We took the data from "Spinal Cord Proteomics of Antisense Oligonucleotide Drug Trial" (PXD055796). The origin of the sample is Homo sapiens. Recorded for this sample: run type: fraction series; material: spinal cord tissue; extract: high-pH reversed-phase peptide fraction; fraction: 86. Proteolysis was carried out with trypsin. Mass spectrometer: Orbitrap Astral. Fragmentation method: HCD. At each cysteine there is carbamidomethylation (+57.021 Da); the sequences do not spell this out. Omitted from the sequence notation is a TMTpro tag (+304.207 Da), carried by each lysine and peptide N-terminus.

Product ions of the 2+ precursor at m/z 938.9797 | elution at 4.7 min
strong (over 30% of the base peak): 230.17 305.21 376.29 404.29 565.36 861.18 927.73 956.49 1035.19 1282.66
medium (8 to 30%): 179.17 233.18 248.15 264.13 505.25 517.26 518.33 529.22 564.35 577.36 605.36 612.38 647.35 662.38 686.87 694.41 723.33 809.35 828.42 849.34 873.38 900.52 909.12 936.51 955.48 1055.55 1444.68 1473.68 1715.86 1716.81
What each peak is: 565.36 [y2], 694.41 [y3], 956.49 [y5], 1055.55 [y6], 1473.68 [y10], 404.29 [b1], 518.33 [b2], 605.36 [b3], 662.38 [b4], 376.29 [a1], 577.36 [a3], 305.21 [whole tag]
ID: VNSGCVMMENK
Certainty: near certain
Modified residues: only the fixed ones; Monoisotopic mass: 1875.9502 Da; Precursor error: -2.9 ppm; Explained intensity: 40%; Bond coverage: 8 of 10; Protein match: Microtubule-actin cross-linking factor 1, isoforms 1/2/3/4/5 (MACF1, Q9UPN3); Species: Homo sapiens; Neutral mass: 1875.945 Da; Residues whose order the peaks leave open: N10-K11